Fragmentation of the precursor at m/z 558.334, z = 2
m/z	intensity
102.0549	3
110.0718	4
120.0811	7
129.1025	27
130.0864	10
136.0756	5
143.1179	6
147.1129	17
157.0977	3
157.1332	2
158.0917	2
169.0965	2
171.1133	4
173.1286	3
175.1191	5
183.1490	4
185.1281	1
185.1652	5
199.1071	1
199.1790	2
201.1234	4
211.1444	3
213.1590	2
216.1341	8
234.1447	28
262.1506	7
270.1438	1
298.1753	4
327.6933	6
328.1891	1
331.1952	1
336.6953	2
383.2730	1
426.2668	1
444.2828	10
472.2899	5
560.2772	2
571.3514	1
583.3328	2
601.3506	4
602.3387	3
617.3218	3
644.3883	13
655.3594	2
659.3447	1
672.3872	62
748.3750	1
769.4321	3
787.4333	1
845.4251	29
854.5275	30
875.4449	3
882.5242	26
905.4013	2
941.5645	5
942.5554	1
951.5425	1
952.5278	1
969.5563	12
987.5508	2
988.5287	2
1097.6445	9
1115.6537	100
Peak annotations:
y1+	147.1129
y2+	234.1447
y4+	444.2828
b3+	383.2730
b5+	601.3506
b6+	672.3872
b6++	336.6953
b7+	769.4321
b8+	882.5242
b9+	969.5563
y1-H2O+	129.1025
y1-NH3+	130.0864
y2-H2O+	216.1341
y4-H2O+	426.2668
b5-H2O+	583.3328
b6-NH3+	655.3594
b6-H2O++	327.6933
b9-H2O+	951.5425
b9-NH3+	952.5278
a6+	644.3883
a8+	854.5275
a9+	941.5645
int PLS	298.1753
First choice: RILMSAPLSK, confident, 99%
Modifications: none
Formula: C49H90N14O13S
Share of listed intensity explained: 53%
Neutral mass: 1114.653 Da
Order not shown by the fragments: R1-L3, M4-S5

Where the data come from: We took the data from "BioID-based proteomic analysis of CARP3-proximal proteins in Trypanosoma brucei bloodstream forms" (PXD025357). The material is from Trypanosoma brucei. The enzyme used for digestion was trypsin. The mass spectrometer used for acquisition was Q Exactive. Processing: isotope clusters collapsed and converted to charge 1; other peaks left as measured.